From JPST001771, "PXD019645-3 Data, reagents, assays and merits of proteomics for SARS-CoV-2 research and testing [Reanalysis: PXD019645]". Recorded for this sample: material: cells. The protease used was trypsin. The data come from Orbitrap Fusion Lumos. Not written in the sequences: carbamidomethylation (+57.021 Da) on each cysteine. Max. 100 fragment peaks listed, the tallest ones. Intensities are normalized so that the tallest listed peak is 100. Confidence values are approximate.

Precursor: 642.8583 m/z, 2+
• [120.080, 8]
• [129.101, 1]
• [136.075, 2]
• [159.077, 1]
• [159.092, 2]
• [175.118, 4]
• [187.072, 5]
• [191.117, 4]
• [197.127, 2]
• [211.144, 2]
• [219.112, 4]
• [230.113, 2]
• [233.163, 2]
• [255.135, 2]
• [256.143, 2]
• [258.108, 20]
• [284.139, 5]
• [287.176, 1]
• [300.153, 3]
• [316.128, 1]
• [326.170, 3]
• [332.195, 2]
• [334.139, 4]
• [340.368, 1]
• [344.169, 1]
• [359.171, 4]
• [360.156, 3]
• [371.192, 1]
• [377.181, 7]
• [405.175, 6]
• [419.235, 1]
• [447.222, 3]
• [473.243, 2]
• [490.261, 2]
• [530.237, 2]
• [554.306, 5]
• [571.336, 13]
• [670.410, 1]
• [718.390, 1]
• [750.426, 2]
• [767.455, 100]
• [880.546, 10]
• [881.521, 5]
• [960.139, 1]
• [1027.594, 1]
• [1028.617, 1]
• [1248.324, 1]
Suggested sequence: ADAFLPVPLWR (firm)
Modified residues: none
Formula: C63H93N15O14
Calculated mass: 1283.7026 Da
Precursor mass error: -0.5 ppm
Explained intensity: 81%
Cleavages seen: 7 of 10
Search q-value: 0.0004
Ions assigned: 120.080 -> Imm-F; 159.077 -> a2; 159.092 -> Imm-W; 175.118 -> y1; 187.072 -> b2; 191.117 -> int(AF-CO); 197.127 -> int(PV); 211.144 -> int(LP); 219.112 -> int(AF); 230.113 -> a3; 258.108 -> b3; 332.195 -> int(AFL); 334.139 -> int(DAF); 344.169 -> y2-NH3; 377.181 -> a4; 405.175 -> b4; 447.222 -> int(DAFL); 554.306 -> y4-NH3; 571.336 -> y4; 670.410 -> y5; 750.426 -> y6-NH3; 767.455 -> y6; 880.546 -> y7; 1027.594 -> y8